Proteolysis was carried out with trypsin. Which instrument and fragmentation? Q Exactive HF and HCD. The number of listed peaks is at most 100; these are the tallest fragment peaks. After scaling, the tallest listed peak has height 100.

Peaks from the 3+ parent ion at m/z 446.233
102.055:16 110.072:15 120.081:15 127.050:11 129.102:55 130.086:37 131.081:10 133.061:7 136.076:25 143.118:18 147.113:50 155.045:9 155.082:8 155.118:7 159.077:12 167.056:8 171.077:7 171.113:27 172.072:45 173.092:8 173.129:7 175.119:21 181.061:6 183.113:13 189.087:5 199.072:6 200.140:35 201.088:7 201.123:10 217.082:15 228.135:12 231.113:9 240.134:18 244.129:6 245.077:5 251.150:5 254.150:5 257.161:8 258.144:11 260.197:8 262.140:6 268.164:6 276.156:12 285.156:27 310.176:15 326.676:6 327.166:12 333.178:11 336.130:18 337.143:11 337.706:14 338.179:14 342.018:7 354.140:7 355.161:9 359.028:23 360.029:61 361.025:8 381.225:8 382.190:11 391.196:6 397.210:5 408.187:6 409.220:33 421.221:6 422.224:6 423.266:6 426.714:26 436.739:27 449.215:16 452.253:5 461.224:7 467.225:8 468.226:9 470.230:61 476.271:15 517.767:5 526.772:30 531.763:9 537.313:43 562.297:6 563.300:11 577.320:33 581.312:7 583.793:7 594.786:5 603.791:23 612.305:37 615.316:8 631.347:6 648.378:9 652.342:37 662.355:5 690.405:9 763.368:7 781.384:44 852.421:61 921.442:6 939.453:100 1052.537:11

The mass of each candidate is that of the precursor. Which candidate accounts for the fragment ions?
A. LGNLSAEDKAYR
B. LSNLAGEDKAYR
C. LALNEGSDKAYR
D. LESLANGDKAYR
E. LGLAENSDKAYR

The peptide is LGNLSAEDKAYR (A). How many b and y ions match? 18 for A, 10 for B, 7 for C, 7 for D and 9 for E.

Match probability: 99%
Matched peaks:
m/z 102.055: imm E
m/z 131.081: int SA-CO
m/z 136.076: imm Y
m/z 143.118: a(2)
m/z 159.077: int SA
m/z 171.113: b(2)
m/z 172.072: int GN
m/z 173.092: int AE-CO
m/z 173.129: int LS-CO
m/z 175.119: y(1)
m/z 183.113: int LS-H2O
m/z 200.140: int KA
m/z 201.088: int AE
m/z 201.123: int LS
m/z 217.082: int ED-CO
m/z 228.135: int NL
m/z 244.129: int DK
m/z 245.077: int ED
m/z 257.161: a(3)
m/z 285.156: b(3)
m/z 326.676: y(5)++
m/z 338.179: y(2)
m/z 382.190: y(6)-H2O++
m/z 391.196: y(6)++
m/z 409.220: y(3)
m/z 426.714: y(7)++
m/z 461.224: y(8)-H2O++
m/z 470.230: y(8)++
m/z 517.767: y(9)-H2O++
m/z 526.772: y(9)++
m/z 537.313: y(4)
m/z 583.793: y(10)++
m/z 603.791: y(11)-NH3++
m/z 612.305: y(11)++
m/z 652.342: y(5)
m/z 763.368: y(6)-H2O
m/z 781.384: y(6)
m/z 852.421: y(7)
m/z 921.442: y(8)-H2O
m/z 939.453: y(8)
m/z 1052.537: y(9)